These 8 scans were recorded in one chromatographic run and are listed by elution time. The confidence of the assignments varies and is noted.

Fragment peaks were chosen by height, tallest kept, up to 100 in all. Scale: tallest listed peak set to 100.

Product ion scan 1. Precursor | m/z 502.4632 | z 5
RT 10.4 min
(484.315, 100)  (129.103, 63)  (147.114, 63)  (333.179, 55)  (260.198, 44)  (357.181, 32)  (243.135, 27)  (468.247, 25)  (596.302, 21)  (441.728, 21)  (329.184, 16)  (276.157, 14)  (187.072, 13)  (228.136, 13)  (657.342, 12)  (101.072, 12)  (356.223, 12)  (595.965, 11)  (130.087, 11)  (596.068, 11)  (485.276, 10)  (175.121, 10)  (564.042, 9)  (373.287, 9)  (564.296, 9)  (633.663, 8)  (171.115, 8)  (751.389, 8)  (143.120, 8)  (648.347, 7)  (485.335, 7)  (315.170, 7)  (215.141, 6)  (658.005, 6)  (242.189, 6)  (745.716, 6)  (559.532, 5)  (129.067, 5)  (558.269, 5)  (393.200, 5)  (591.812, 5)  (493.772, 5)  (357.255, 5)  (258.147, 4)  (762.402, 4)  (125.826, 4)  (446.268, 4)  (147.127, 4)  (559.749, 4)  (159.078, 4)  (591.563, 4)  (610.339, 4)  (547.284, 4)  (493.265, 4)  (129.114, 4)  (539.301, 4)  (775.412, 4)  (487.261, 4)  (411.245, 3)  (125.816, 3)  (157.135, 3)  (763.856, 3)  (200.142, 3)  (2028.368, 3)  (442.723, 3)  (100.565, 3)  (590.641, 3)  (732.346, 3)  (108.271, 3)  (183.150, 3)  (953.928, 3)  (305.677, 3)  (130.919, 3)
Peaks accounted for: none made
Proposed peptides: none found

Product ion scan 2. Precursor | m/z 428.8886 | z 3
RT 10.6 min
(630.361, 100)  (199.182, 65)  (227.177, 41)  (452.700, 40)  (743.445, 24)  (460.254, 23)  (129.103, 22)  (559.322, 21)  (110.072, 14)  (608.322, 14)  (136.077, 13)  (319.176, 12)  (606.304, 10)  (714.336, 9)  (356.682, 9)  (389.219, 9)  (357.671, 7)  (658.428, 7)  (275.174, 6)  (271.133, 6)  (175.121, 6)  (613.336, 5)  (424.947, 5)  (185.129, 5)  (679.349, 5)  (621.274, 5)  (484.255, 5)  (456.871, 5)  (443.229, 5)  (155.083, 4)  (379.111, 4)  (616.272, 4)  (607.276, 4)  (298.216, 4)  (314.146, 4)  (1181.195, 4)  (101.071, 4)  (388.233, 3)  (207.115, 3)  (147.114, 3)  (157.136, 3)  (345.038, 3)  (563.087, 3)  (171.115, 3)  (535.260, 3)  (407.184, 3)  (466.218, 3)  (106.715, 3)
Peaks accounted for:
y1 +R: 175.121
y3 +NV: 388.233
y5 +GY: 608.322
y6 +A: 679.349
b5: 535.260
b6 +A: 606.304
immonium Y: 136.077
Proposed peptides:
* GRYTGAAGYNVR [80%]
Another precursor seems to contribute: ILAVANQK/2 at m/z 428.77, with y1 147.114, b2 227.177, y2 275.174, b3 298.216, y3 389.219, y4 460.254, y5 559.322, y6 630.361, y7 743.445

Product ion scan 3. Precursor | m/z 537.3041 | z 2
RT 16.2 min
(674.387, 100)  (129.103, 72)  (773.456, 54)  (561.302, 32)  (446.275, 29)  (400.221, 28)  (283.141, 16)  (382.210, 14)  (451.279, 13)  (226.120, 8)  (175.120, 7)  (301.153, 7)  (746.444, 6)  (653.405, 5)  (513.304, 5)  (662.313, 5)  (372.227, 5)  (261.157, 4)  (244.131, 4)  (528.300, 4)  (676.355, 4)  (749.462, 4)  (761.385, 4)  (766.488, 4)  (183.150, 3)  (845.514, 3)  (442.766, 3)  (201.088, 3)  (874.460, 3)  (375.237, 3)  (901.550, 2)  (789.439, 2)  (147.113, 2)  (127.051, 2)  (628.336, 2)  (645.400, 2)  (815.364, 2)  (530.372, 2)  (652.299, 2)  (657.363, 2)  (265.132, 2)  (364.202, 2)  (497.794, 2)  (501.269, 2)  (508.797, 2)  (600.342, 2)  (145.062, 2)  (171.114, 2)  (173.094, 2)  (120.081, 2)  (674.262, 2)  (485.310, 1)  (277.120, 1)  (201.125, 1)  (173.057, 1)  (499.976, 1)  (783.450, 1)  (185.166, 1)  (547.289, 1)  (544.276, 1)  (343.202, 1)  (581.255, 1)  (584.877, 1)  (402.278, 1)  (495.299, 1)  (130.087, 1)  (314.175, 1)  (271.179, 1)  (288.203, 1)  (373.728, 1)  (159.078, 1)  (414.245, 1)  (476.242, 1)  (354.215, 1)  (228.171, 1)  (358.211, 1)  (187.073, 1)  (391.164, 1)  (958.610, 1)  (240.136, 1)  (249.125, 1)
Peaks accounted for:
y1 +R: 175.120
y5: 561.302
y6 +I: 674.387
y7 +V: 773.456
b3 +VSG: 244.131
b4 +G: 301.153
b5 +V: 400.221
b6 +I: 513.304
b7 +S: 600.342
y5-NH3: 544.276
y6-NH3: 657.363
b3-H2O: 226.120
b4-H2O: 283.141
b5-H2O: 382.210
b6-H2O: 495.299
a5: 372.227
a6: 485.310
precursor-H2O^2: 528.300
internal SG-H2O: 127.051
internal SG: 145.062
internal AD-CO: 159.078
internal AD: 187.073
internal IS: 201.125
Proposed peptides:
* VSGGVISLADR [35%]
* VSGGVSILADR [5%]
Another precursor seems to contribute: AELVDADSVR/2 at m/z 537.78, with b2 201.088, b3 314.175, y5 547.289, y6 662.313, y7 761.385

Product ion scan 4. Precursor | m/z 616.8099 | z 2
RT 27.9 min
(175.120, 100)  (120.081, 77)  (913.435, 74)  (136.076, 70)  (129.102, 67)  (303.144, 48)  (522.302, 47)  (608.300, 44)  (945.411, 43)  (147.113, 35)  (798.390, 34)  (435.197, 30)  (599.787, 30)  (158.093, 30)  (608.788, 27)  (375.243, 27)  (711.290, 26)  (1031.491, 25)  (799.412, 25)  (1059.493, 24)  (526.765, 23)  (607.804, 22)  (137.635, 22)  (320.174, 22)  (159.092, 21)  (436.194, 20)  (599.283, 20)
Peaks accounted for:
y1 +R: 175.120
y4 +SFL: 522.302
y7 +DFE: 913.435
b2 +YR: 320.174
b3 +D: 435.197
b7: 945.411
y1-NH3: 158.093
y8-NH3^2: 526.765
b2-NH3: 303.144
precursor-H2O^2: 607.804
precursor-NH3^2: 608.300
immonium F: 120.081
immonium Y: 136.076
Proposed peptides:
* YRDFESFLR [85%]

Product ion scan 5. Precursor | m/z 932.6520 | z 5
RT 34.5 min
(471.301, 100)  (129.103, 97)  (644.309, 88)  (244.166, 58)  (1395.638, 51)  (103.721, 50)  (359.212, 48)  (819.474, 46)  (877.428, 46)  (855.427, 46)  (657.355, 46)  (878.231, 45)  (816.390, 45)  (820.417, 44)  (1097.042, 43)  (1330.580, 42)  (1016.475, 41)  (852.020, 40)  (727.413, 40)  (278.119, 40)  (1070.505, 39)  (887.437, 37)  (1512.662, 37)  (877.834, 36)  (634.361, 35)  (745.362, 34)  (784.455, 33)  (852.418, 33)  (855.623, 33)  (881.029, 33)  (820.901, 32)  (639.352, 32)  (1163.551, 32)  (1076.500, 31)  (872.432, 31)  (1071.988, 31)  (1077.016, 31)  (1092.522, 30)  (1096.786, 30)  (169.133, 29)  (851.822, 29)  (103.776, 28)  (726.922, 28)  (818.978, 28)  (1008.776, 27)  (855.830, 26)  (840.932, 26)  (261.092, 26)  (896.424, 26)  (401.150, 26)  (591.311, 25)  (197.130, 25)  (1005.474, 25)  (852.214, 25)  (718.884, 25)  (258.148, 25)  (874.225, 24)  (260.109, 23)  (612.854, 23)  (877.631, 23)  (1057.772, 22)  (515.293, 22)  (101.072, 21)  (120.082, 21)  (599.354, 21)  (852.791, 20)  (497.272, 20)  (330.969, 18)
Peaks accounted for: none made
Proposed peptides: unknown

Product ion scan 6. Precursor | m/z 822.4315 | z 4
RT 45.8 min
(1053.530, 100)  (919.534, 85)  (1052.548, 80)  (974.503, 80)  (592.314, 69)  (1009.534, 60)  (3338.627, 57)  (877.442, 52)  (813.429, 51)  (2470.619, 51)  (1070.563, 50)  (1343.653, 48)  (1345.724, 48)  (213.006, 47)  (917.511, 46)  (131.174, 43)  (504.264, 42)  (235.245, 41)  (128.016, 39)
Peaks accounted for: none made
Proposed peptides: unknown

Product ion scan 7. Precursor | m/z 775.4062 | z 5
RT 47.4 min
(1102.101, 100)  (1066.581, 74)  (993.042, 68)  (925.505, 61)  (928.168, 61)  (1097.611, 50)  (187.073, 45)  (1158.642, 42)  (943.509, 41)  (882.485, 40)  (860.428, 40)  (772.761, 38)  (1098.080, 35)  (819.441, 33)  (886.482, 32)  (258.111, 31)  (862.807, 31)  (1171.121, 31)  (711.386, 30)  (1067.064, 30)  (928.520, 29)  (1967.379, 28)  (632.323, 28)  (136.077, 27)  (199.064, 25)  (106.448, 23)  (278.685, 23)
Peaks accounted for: none made
Proposed peptides: not identified

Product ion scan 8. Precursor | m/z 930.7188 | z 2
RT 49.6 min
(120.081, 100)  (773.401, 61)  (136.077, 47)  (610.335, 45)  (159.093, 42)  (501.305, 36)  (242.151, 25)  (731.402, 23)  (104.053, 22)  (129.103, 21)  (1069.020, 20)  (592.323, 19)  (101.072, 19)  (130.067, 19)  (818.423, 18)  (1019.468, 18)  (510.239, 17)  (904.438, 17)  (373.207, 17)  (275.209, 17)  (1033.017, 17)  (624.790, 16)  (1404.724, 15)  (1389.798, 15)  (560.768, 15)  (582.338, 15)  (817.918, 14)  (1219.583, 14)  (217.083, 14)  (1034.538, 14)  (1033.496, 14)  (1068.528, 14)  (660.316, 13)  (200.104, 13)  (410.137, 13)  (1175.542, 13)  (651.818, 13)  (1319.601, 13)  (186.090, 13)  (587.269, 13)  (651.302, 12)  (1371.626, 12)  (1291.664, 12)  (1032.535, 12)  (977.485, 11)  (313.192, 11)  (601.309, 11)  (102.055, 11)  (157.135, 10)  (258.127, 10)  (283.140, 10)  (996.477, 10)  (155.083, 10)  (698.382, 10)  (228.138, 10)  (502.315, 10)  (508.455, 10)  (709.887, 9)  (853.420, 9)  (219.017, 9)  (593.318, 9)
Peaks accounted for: none made
Proposed peptides: none found

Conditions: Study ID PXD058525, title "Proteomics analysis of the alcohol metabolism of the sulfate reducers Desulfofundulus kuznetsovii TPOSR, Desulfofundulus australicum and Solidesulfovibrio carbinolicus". Proteins were proteolysed with trypsin. Instrument used: Orbitrap Exploris 480. Fragmentation used: HCD.